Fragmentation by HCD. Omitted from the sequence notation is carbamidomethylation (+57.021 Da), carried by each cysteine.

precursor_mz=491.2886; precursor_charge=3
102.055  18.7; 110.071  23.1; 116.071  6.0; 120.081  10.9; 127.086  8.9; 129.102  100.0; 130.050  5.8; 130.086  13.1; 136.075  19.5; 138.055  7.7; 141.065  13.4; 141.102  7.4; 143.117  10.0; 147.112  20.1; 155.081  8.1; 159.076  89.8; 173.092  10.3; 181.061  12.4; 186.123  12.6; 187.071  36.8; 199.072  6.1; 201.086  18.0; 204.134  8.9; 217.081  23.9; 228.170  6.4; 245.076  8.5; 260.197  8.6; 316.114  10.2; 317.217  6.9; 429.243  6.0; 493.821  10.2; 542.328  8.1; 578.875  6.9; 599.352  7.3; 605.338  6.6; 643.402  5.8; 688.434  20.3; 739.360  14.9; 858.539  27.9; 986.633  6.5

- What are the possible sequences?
  DAEAVKGIGSGKVLK [99%]

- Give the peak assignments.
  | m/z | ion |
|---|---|
| 147.112 | y1 |
| 260.197 | y2 |
| 688.434 | y7 |
| 858.539 | y9 |
| 986.633 | y10 |
| 493.821 | y10^2 |
| 578.875 | y12^2 |
| 187.071 | b2 |
| 316.114 | b3 |
| 129.102 | y1-H2O |
| 130.086 | y1-NH3 |
| 159.076 | a2 |
| 102.055 | imm(E) |

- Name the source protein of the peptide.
  Legumain (LGMN, Q99538), residues 120 to 134.

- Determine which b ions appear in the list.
  b2 and b3.